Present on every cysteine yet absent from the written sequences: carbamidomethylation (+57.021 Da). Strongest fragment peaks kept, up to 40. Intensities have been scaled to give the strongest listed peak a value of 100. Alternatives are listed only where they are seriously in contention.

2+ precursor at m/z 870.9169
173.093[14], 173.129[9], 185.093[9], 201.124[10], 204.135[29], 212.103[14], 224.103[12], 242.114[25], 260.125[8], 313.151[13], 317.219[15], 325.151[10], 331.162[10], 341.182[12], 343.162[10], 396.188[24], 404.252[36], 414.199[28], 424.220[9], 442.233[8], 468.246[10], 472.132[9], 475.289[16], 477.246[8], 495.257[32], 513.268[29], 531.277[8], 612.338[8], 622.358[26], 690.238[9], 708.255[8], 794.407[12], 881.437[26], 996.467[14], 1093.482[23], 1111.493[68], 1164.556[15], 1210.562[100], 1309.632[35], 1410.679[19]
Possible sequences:
#1 ATGTTVVS(+27.99)DSGDFASIGK, probability 90%
Modifications: formylation on S8; Calculated mass: 1739.8214 Da; Precursor error: -1.2 ppm; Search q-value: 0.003; Protein: Transaldolase (FG08723.1, A0A098DDY0); Residues: 80-97; Residues the ladder does not order: A1-T2, G3-T4, G11-D12, G17-K18
Annotated peaks: b2 = 173.093, int(TV-CO) = 173.129, int(TV) = 201.124, y2 = 204.135, b3-H2O = 212.103, int(TGT-H2O) = 242.114, int(TGT) = 260.125, b4-H2O = 313.151, y3 = 317.219, b4 = 331.162, y4 = 404.252, b5-H2O = 414.199, y5 = 475.289, b6-H2O = 513.268, b6 = 531.277, b7-H2O = 612.338, y6 = 622.358, y8 = 794.407, y9 = 881.437, y10 = 996.467, y11-H2O = 1093.482, y11 = 1111.493, y12 = 1210.562, y13 = 1309.632, y14 = 1410.679

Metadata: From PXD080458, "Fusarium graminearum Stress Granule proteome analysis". The analysed material came from Fusarium graminearum. Sample details: extract: stress granule-enriched fraction. Protein digestion was performed with trypsin. Source instrument: Q Exactive.